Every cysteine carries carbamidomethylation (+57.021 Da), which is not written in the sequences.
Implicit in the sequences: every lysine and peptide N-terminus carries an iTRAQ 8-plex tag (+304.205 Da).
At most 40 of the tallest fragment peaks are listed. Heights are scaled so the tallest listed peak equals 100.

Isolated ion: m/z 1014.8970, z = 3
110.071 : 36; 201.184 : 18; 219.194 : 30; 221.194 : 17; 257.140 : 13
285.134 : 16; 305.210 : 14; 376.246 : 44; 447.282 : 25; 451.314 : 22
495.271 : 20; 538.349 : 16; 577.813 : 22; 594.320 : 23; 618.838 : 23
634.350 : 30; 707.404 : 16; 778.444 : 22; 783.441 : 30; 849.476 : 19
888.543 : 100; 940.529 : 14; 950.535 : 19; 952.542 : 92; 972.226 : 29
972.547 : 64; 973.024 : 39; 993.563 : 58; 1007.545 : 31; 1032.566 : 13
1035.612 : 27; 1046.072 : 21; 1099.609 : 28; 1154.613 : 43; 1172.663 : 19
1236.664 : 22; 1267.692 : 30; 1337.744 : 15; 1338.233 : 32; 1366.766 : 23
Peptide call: AAM[Oxidation]LAATGFIVQAAGIHFPGM[Oxidation]LSK, 99%
Modifications: oxidation on M3 and oxidation on M21 | Formula: C124[13C]14H224N34[15N]2O36S2 | Theoretical neutral mass: 3041.6656 Da | Error: +1.2 ppm | Backbone bonds with an ion: 16 of 23 | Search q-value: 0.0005 | Source protein: Uncharacterized protein (PTTT1_LOCUS52891, A0A8J9XAA0) | Order taken from the database: Q12-I16, P19-L22
Peak labels: 451.314 (y1+ +K); 538.349 (y2+ +S); 952.542 (y6+); 1099.609 (y7+ +F); 1236.664 (y8+ +H); 618.838 (y8++); 376.246 (b1+ +A); 447.282 (b2+ +A); 594.320 (b3+ +M[Oxidation]); 707.404 (b4+ +L); 778.444 (b5+ +A); 849.476 (b6+ +A); 950.535 (b7+ +T); 1007.545 (b8+ +G); 1154.613 (b9+ +F); 1267.692 (b10+ +I); 1366.766 (b11+ +V); 972.547 (b17++); 1046.072 (b18++ +F); 888.543 (y6-CH4SO+); 1035.612 (y7-CH4SO+); 1172.663 (y8-CH4SO+); 993.563 (p-CH4SO+++); 257.140 (internal HF-CO); 285.134 (internal HF); 495.271 (internal IHFP); 110.071 (Imm-H); 305.210 (tag ion)

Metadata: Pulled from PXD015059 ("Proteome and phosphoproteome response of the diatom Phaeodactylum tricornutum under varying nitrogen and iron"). Sample organism: Phaeodactylum tricornutum. Sample conditions: material: cells. The proteins underwent trypsin digestion. Measured on LTQ Orbitrap Velos.